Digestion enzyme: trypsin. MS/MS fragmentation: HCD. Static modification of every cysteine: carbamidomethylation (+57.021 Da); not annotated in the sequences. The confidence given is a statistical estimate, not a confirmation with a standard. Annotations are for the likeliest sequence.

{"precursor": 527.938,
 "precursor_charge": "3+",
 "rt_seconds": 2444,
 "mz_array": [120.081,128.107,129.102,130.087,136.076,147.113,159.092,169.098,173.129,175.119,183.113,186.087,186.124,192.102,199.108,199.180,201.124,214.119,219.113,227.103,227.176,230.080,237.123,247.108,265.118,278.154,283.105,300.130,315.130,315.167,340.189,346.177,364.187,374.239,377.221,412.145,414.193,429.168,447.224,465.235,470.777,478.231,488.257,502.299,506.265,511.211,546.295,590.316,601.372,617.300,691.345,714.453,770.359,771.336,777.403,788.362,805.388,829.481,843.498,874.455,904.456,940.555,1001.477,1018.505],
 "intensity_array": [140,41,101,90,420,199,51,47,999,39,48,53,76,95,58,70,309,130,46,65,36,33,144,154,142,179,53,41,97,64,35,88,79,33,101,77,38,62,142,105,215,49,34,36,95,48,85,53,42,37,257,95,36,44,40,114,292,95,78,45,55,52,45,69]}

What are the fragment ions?
147.113 → y1 +K
278.154 → y2 +M
377.221 → y3 +V
506.265 → y4 +E
691.345 → y6 +GQ
346.177 → y6^2
805.388 → y7 +N
904.456 → y8 +V
1018.505 → y9 +N
201.124 → b2 +SL
364.187 → b3 +Y
465.235 → b4 +T
129.102 → y1-18
130.087 → y1-17
488.257 → y4-18
617.300 → y5-17
788.362 → y7-17
1001.477 → y9-17
183.113 → b2-18
447.224 → b4-18
546.295 → b5-18
173.129 → a2
186.087 → internal GQ
186.124 → internal VN-28
214.119 → internal VN
237.123 → internal YT-28
247.108 → internal YT-18
265.118 → internal YT
300.130 → internal NGQ
315.130 → internal GQE
315.167 → internal TVN
478.231 → internal YTVN
136.076 → immonium Y

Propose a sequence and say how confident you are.
SLYTVNVNGQEVMK (near certain)

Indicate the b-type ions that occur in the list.
b2, b3 and b4.